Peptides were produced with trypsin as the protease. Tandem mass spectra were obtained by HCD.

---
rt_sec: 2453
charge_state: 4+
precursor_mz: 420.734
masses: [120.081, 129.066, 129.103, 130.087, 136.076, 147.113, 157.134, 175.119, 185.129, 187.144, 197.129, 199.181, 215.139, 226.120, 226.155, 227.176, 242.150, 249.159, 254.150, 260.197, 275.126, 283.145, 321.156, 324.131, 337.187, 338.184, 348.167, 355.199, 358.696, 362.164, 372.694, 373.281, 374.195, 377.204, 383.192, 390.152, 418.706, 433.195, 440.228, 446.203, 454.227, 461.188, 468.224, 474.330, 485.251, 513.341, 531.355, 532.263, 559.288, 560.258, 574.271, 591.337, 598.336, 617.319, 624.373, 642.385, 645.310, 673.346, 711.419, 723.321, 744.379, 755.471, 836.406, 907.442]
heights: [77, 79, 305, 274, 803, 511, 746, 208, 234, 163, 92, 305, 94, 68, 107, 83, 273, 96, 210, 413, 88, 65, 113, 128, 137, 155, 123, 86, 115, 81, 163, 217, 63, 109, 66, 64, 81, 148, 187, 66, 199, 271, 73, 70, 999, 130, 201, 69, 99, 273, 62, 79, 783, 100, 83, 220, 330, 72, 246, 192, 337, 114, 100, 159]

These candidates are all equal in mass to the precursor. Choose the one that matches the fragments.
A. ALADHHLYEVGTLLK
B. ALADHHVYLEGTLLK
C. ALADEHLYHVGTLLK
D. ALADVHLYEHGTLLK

Pick B, ALADHHVYLEGTLLK.

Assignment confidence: 99%
Identified fragments:
- y1-18, 129.103
- y1-17, 130.087
- immonium Y, 136.076
- y1, 147.113
- a2, 157.134
- b2, 185.129
- y3(2+), 187.144
- internal-TL-18, 197.129
- internal-LL-28, 199.181
- internal-TL, 215.139
- internal-LL, 227.176
- y2, 260.197
- internal-HH, 275.126
- internal-ADH, 324.131
- b7(2+), 372.694
- y3, 373.281
- internal-HHV, 374.195
- internal-DHH, 390.152
- b8(2+), 454.227
- internal-ADHH, 461.188
- y4, 474.330
- y5-18, 513.341
- y5, 531.355
- a6, 617.319
- y6-18, 642.385
- b6, 645.310
- b7, 744.379
- y7-18, 755.471
- b8, 907.442